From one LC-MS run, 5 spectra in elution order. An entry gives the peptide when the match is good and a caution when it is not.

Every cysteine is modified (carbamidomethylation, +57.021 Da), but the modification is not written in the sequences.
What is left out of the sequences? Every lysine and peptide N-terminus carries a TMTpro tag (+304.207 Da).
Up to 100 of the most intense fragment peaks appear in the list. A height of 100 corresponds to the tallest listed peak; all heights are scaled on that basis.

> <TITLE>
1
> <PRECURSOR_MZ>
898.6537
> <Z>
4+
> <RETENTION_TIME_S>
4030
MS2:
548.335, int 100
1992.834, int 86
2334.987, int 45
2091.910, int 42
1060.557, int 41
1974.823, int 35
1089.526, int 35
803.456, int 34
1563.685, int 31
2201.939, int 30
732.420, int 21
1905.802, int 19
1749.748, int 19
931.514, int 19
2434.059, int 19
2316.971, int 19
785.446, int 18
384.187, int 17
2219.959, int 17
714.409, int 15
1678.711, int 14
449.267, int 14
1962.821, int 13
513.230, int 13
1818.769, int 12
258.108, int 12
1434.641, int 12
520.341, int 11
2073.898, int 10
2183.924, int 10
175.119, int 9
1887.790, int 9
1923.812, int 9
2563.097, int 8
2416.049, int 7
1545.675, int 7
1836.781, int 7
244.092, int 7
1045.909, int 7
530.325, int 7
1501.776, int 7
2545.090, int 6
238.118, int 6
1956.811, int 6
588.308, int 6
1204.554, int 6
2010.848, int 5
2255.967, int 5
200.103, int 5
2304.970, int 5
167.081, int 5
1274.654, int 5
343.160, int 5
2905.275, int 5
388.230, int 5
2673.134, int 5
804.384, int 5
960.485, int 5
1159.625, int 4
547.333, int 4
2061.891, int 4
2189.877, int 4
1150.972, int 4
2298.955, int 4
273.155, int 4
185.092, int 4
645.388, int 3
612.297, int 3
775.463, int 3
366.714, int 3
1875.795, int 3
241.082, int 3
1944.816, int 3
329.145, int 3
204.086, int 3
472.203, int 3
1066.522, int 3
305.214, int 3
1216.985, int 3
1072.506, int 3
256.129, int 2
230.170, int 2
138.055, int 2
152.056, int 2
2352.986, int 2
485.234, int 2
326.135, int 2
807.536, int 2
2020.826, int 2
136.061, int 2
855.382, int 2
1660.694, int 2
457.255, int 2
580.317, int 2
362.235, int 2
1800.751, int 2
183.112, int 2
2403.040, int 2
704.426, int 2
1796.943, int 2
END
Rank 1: GSVPSAQEVDQVSS[Phospho]SADETEDERSEAENVR
Conf.: 35%
Runners-up: GSVPSAQEVDQVS[Phospho]SSADETEDERSEAENVR (confidence 35%); GSVPSAQEVDQVSSS[Phospho]ADETEDERSEAENVR (confidence 25%)
The site of the modification is ambiguous.
Precursor neutral mass: 3590.586 Da
Peak labels for the leading candidate: y1 at 175.119, y3 at 388.230, y5 at 588.308, y7 at 804.384, y8 at 960.485, y9 at 1089.526, y10 at 1204.554, y12 at 1434.641, y13 at 1563.685, y14 at 1678.711, y15 at 1749.748, y16 at 1836.781, y18++ at 1045.909, y19 at 2189.877, y21++ at 1216.985, b1 at 362.235, b2 at 449.267, b3 at 548.335, b4 at 645.388, b5 at 732.420, b6 at 803.456, b7 at 931.514, b8 at 1060.557, b9 at 1159.625, b10 at 1274.654, b12 at 1501.776, y9-NH3 at 1072.506, y13-H2O at 1545.675, y14-H2O at 1660.694, y16-H2O at 1818.769, y17-H3PO4 at 1905.802, y18-H3PO4 at 1992.834, y19-H3PO4 at 2091.910, y20-H3PO4 at 2219.959, y21-H3PO4 at 2334.987, y22-H3PO4 at 2434.059, y23-H3PO4 at 2563.097, b3-H2O at 530.325, b5-H2O at 714.409, b6-H2O at 785.446, a3 at 520.341, a5 at 704.426, a6 at 775.463, PS-H2O internal at 167.081, PS internal at 185.092, AQ internal at 200.103, PSA-H2O internal at 238.118, DQ internal at 244.092, PSA internal at 256.129, QE internal at 258.108, AQE internal at 329.145, VDQ internal at 343.160, PSAQ internal at 384.187, QEVD internal at 472.203, PSAQE internal at 513.230, PSAQEV internal at 612.297, cleaved tag at 305.214

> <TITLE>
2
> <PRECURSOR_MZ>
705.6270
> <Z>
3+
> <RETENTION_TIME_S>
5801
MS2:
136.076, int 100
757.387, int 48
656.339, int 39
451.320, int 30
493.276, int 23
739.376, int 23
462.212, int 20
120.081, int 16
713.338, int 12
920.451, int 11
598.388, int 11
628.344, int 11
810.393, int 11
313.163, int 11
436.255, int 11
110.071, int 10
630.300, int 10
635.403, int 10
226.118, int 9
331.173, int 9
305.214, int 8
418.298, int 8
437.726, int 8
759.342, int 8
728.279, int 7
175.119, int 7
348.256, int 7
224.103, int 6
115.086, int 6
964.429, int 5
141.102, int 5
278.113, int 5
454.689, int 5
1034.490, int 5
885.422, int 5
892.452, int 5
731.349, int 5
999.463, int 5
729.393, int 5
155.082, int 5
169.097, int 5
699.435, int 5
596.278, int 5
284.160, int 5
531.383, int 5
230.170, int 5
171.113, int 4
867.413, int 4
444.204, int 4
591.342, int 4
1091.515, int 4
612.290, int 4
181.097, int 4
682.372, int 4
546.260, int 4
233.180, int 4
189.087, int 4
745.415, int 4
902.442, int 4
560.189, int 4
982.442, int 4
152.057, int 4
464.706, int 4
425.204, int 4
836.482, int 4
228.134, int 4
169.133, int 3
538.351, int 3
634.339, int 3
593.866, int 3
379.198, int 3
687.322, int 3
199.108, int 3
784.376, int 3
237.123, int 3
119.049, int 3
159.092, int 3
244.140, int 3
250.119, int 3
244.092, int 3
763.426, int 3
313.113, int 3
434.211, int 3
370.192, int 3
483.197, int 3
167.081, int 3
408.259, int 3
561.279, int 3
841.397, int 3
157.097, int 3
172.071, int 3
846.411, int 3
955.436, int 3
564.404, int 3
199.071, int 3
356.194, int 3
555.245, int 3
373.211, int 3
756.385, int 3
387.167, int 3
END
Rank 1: MGYTYNGPTS[Phospho]VMSS[Phospho]R
Conf.: 80%
Runners-up: MGYTYNGPTS[Phospho]VMS[Phospho]SR (confidence 15%)
The site of the modification is ambiguous.
Precursor neutral mass: 2113.859 Da
Peak labels for the leading candidate: y1 at 175.119, y4 at 560.189, b1 at 436.255, b2 at 493.276, b3 at 656.339, b4 at 757.387, b5 at 920.451, b6 at 1034.490, b7 at 1091.515, y2-H3PO4 at 244.140, y3-H3PO4 at 331.173, y4-H3PO4 at 462.212, y5-H3PO4 at 561.279, y6-H3PO4 at 728.279, b4-H2O at 739.376, b5-H2O at 902.442, a1 at 408.259, a3 at 628.344, a4 at 729.393, a5 at 892.452, GP internal at 155.082, PT-CO internal at 171.113, NG internal at 172.071, PT-H2O internal at 181.097, PT internal at 199.108, YN-CO internal at 250.119, YN internal at 278.113, Y immonium at 136.076, cleaved tag at 305.214

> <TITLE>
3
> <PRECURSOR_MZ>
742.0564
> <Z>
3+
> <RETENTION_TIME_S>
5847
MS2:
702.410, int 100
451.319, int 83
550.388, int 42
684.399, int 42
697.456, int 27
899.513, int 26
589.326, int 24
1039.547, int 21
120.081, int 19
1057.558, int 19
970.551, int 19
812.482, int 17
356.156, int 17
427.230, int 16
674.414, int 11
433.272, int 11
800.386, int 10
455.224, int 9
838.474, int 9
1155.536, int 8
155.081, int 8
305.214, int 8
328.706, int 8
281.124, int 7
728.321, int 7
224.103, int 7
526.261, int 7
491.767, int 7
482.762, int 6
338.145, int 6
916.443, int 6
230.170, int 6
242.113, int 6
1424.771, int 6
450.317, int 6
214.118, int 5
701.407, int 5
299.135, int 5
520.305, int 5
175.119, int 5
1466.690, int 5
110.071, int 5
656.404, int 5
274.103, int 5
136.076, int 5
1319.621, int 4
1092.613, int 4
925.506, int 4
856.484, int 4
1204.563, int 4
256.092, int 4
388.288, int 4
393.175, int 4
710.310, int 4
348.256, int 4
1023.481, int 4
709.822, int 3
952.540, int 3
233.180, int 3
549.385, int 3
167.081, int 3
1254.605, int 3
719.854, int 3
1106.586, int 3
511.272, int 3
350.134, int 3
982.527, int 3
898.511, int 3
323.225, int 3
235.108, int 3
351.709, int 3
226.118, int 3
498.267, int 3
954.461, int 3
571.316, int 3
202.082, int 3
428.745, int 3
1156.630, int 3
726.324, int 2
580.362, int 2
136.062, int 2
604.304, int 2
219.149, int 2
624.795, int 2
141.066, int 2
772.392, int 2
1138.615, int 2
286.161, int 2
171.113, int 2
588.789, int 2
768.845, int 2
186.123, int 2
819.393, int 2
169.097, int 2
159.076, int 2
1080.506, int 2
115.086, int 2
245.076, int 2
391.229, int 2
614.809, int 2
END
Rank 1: QSS[Phospho]LPGSGGVASDFVK
Conf.: 98%
Modified residues: phosphorylation on S3; Elemental formula: C82[13C]14H157N20[15N]4O33P; Theoretical neutral mass: 2223.1434 Da; Precursor error: +1.8 ppm; Precursor neutral mass: 2223.147 Da
Peak labels: y1 at 451.319, y2 at 550.388, y3 at 697.456, y4 at 812.482, y5 at 899.513, y6 at 970.551, y12 at 1424.771, b1 at 433.272, b2 at 520.305, b4 at 800.386, b6 at 954.461, b9 at 1155.536, b10 at 1254.605, y6-H2O at 952.540, b3-H3PO4 at 589.326, b4-H3PO4 at 702.410, b6-H3PO4 at 856.484, b7-H2O at 1023.481, b8-H2O at 1080.506, b9-H3PO4 at 1057.558, b10-H3PO4 at 1156.630, a4 at 772.392, AS-H2O internal at 141.066, PG internal at 155.081, AS internal at 159.076, VA internal at 171.113, GSG internal at 202.082, GGV internal at 214.118, PGS-H2O internal at 224.103, PGS internal at 242.113, ASD-H2O internal at 256.092, ASD internal at 274.103, PGSG internal at 299.135, SDF internal at 350.134, PGSGG internal at 356.156, PGSGGV internal at 455.224, F immonium at 120.081, cleaved tag at 305.214

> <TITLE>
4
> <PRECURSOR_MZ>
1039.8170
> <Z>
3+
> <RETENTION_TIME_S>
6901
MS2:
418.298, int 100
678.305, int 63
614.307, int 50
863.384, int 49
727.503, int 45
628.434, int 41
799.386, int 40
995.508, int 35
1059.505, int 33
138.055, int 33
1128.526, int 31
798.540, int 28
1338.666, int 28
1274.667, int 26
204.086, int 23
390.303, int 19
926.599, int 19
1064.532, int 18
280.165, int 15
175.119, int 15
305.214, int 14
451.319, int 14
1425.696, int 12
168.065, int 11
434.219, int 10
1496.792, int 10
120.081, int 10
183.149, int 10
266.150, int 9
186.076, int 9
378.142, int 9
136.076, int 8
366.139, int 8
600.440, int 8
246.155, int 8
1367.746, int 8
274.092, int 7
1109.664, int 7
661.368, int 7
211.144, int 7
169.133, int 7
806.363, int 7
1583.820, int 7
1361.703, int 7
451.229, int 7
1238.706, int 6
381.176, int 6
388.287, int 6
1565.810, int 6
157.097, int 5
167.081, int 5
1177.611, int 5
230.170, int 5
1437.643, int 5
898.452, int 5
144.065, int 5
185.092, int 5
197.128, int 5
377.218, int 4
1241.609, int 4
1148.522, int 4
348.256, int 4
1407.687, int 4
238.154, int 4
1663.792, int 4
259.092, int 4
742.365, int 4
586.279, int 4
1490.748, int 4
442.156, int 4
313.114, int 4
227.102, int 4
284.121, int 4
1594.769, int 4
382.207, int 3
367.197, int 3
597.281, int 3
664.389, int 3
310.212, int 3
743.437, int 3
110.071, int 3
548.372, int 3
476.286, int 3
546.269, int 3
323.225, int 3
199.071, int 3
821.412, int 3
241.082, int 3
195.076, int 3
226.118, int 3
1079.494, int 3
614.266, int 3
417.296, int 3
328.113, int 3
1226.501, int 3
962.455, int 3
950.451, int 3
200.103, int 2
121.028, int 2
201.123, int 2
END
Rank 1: IPIVAQNS[Phospho]EEESPLS[Phospho]PVGQPM[Oxidation]GMAR
Conf.: 95%
Modified residues: phosphorylation on S8, phosphorylation on S15 and oxidation on M21; Elemental formula: C120[13C]7H212N32[15N]2O48P2S2; Theoretical neutral mass: 3116.4285 Da; Precursor error: +0.2 ppm; Precursor neutral mass: 3116.429 Da
Peak labels: y1 at 175.119, y2 at 246.155, y4 at 434.219, y6 at 678.305, y7 at 806.363, y8 at 863.384, y9 at 962.455, y10 at 1059.505, y11 at 1226.501, b1 at 418.298, b3 at 628.434, b4 at 727.503, b5 at 798.540, b6 at 926.599, b11 at 1594.769, y6-CH4SO at 614.307, y7-CH4SO at 742.365, y8-CH4SO at 799.386, y9-CH4SO at 898.452, y10-CH4SO at 995.508, y11-H3PO4 at 1128.526, y12-H3PO4 at 1241.609, y13-H3PO4 at 1338.666, y14-H3PO4 at 1425.696, b8-H3PO4 at 1109.664, b9-H3PO4 at 1238.706, b10-H3PO4 at 1367.746, b11-H3PO4 at 1496.792, b12-H3PO4 at 1583.820, b12-H2O at 1663.792, a1 at 390.303, a3 at 600.440, VG internal at 157.097, SP-H2O internal at 167.081, PV-CO internal at 169.133, PI-CO internal at 183.149, SP internal at 185.092, PV internal at 197.128, AQ internal at 200.103, PI internal at 211.144, QP internal at 226.118, EE-H2O internal at 241.082, EE internal at 259.092, PIV internal at 310.212, PLS[Phospho] internal at 378.142, PVGQ internal at 382.207, cleaved tag at 305.214

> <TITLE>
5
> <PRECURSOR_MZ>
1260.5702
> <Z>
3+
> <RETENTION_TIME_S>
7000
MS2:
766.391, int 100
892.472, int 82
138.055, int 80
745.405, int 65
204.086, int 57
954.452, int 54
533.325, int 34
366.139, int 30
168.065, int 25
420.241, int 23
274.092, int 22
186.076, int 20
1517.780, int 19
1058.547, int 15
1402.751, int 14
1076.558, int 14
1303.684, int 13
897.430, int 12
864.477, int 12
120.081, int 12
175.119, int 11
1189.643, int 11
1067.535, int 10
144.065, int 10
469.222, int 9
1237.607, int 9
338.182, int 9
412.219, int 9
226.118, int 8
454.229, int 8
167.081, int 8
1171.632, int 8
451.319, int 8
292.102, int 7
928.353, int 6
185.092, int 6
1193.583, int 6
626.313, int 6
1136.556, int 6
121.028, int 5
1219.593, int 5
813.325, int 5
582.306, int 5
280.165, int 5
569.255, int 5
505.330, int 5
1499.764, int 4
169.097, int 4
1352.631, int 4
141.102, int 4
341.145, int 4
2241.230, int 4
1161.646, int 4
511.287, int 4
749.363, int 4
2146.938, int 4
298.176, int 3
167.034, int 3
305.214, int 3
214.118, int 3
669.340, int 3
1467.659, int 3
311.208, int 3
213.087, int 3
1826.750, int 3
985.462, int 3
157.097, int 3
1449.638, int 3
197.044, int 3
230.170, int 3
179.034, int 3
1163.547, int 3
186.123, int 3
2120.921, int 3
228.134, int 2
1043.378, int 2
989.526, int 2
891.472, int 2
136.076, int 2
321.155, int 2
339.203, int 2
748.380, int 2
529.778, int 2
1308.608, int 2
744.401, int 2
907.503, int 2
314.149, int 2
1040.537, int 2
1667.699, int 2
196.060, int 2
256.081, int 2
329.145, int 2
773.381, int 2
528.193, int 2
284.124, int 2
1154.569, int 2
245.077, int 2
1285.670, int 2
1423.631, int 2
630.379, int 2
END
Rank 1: DLPDFPSINVDPAGLDDEDDT[Phospho]SIGMPSLMYR
Conf.: 60%
Runners-up: DLPDFPSINVDPAGLDDEDDTS[Phospho]IGMPSLMYR (confidence 40%)
The site of the modification is ambiguous.
Precursor neutral mass: 3778.689 Da
Peak labels for the leading candidate: y1 at 175.119, y2 at 338.182, y3 at 469.222, y4 at 582.306, y5 at 669.340, y6 at 766.391, y7 at 897.430, y8 at 954.452, y9 at 1067.535, y10 at 1154.569, b1 at 420.241, b2 at 533.325, b3 at 630.379, b4 at 745.405, b5 at 892.472, b6 at 989.526, b7 at 1076.558, b8 at 1189.643, b9 at 1303.684, b10 at 1402.751, b11 at 1517.780, y2-NH3 at 321.155, y6-H2O at 748.380, y6-NH3 at 749.363, y10-H2O at 1136.556, y11-H3PO4 at 1237.607, y12-H3PO4 at 1352.631, y13-H3PO4 at 1467.659, y16-H3PO4 at 1826.750, b7-H2O at 1058.547, b8-H2O at 1171.632, b9-H2O at 1285.670, b11-H2O at 1499.764, a2 at 505.330, a5 at 864.477, a8 at 1161.646, PA-CO internal at 141.102, PS-CO internal at 157.097, PS-H2O internal at 167.081, PA internal at 169.097, PS internal at 185.092, NV-CO internal at 186.123, PD internal at 213.087, NV internal at 214.118, PAG internal at 226.118, IN internal at 228.134, DE internal at 245.077, PSI-H2O internal at 280.165, DPA internal at 284.124, PSI internal at 298.176, NVD internal at 329.145, PAGL internal at 339.203, DPAG internal at 341.145, PSIN internal at 412.219, PAGLD internal at 454.229, PSINV internal at 511.287, PAGLDD internal at 569.255, PSINVD internal at 626.313, F immonium at 120.081, Y immonium at 136.076, cleaved tag at 305.214

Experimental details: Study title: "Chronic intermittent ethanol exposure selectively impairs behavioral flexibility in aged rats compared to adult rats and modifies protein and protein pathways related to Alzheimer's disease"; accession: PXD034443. Biological source: Rattus norvegicus. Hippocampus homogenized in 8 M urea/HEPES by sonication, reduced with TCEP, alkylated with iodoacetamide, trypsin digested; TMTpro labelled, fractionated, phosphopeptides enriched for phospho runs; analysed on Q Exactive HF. Recorded for this sample: material: hippocampus; time: aged (70 weeks old at start); extract: phosphopeptide enrichment; tmt mix: ethanol gavage and water gavage rats; fraction: 11. The sample was digested using trypsin. For these measurements the instrument was Q Exactive HF.